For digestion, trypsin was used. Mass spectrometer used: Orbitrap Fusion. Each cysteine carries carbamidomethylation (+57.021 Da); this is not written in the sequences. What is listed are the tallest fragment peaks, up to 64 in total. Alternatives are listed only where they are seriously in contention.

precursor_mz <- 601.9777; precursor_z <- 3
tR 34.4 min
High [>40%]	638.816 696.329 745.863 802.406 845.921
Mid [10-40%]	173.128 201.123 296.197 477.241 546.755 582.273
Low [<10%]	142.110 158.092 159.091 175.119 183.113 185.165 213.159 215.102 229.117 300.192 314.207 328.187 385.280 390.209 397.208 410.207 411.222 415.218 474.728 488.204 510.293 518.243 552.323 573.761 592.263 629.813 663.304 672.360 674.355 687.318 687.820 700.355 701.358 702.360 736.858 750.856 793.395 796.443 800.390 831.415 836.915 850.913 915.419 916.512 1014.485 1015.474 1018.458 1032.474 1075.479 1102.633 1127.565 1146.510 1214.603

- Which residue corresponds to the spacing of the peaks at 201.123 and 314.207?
  It works out to 113.084, which fits leucine or isoleucine (L/I) (residue mass 113.084).

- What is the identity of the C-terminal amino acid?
  The residue is arginine (R).

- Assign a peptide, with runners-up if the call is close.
  ISLVDLAGSERADSSGAR, high, 99%

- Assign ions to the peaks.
  696.329 is y14^2, 845.921 is y17^2, 745.863 is y15^2, 638.816 is y13^2, 802.406 is y16^2, 582.273 is y12^2, 296.197 is b3-H2O, 201.123 is b2, 546.755 is y11^2, 477.241 is y5, 173.128 is a2, 185.165 is internal LV-CO, 175.119 is y1, 1075.479 is y11-NH3, 328.187 is internal LVD, 183.113 is b2-H2O, 836.915 is y17-H2O^2, 410.207 is y8^2, 1146.510 is y12-NH3, 314.207 is b3, 213.159 is internal LV, 663.304 is y7, 687.820 is y14-NH3^2, 518.243 is y10^2, 736.858 is y15-H2O^2, 229.117 is internal DL, 687.318 is y14-H2O^2, 300.192 is internal SLV, 793.395 is y16-H2O^2, 415.218 is internal SLVD, 158.092 is y1-NH3, 573.761 is y12-NH3^2, 474.728 is y9^2, 510.293 is b5-H2O, 592.263 is y6, 1018.458 is y10-NH3, 629.813 is y13-H2O^2, 390.209 is y4, 215.102 is internal VD